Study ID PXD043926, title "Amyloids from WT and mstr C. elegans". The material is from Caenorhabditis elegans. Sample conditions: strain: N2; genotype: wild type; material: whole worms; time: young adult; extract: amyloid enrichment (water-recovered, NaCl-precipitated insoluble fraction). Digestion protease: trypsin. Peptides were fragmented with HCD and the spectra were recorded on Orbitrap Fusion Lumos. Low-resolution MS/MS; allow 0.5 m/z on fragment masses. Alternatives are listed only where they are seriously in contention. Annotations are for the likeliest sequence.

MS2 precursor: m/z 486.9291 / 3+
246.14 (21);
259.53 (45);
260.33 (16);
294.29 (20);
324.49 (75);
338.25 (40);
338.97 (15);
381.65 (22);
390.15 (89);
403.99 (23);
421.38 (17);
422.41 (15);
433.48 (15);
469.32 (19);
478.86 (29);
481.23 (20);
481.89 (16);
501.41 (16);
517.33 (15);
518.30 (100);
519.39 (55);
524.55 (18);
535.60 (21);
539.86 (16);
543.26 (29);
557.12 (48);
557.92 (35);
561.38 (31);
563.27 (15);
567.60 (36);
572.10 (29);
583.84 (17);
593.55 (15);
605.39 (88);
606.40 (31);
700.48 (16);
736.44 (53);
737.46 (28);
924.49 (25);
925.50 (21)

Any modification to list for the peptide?
Nope.

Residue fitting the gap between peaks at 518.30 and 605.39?
Measured gap 87.09 versus residue mass 87.03: a match to serine (S).

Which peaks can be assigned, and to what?
y3 +FVR 421.38
y4 +P 518.30
y5 +S 605.39
y6 +M 736.44
y8 +GM 924.49
b3 +HGV 294.29
b11^2 593.55
b5-H2O 517.33
precursor-H2O^3 481.23
y5+i 606.40
y6+i 737.46

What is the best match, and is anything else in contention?
1. HGVKLGMMSPFVR - confident

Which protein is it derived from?
Dihydrolipoyllysine-residue succinyltransferase component of 2-oxoglutarate dehydrogenase complex, mitochondrial (dlst-1, O45148), residues 286 to 298.